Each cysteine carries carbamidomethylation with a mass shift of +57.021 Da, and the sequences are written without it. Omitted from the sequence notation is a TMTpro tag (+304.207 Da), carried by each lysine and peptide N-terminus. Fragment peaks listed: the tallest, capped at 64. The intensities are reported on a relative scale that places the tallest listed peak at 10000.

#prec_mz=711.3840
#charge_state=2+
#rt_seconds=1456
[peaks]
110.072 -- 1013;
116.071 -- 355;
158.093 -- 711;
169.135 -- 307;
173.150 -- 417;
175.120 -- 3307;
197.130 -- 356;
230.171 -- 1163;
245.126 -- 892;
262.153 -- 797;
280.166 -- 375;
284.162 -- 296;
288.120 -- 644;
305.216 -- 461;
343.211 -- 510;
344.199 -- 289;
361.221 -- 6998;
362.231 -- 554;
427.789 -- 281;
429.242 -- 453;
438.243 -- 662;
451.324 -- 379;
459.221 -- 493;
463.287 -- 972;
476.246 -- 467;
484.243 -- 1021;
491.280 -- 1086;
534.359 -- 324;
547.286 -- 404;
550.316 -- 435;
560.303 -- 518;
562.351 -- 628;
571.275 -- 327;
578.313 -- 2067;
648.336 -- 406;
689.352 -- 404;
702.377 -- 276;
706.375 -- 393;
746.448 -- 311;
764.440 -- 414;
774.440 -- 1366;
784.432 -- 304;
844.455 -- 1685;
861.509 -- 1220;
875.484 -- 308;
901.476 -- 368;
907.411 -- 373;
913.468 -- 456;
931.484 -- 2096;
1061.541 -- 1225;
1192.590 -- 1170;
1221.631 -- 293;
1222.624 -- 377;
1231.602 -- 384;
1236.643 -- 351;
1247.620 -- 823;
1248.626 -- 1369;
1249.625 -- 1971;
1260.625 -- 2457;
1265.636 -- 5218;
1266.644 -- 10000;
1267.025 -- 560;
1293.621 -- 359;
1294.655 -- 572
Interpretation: GESPVTADVSR 99%
Mods: only the fixed ones
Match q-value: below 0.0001
Source protein: Stromal interaction molecule 2 (Stim2, P83093)
Location: 638-648
Species: Mus musculus
Neutral mass: 1420.753 Da
Identified fragments:
y(1)-NH3 158.09
PV-CO internal 169.14
y(1) 175.12
PV internal 197.13
y(2)-NH3 245.13
y(2) 262.15
SPV internal 284.16
TAD internal 288.12
intact tag 305.22
y(3)-H2O 343.21
y(3)-NH3 344.20
y(3) 361.22
y(4)-NH3 459.22
a(2) 463.29
y(4) 476.25
PVTAD internal 484.24
b(2) 491.28
y(5) 547.29
a(3) 550.32
b(3)-H2O 560.30
b(3) 578.31
y(6) 648.34
prec-H2O++ 702.38
b(5) 774.44
y(8) 844.46
b(6) 875.48
y(9)-H2O 913.47
y(9) 931.48
b(8) 1061.54

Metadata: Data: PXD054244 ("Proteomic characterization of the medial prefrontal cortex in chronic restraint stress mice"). Sample source (organism): Mus musculus. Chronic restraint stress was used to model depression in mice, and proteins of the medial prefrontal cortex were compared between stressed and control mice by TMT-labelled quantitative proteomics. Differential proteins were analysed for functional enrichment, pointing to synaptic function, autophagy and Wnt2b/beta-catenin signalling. Sample details: material: medial prefrontal cortex. The proteins were cleaved with trypsin. Measurements were performed with Orbitrap Fusion Lumos as the instrument.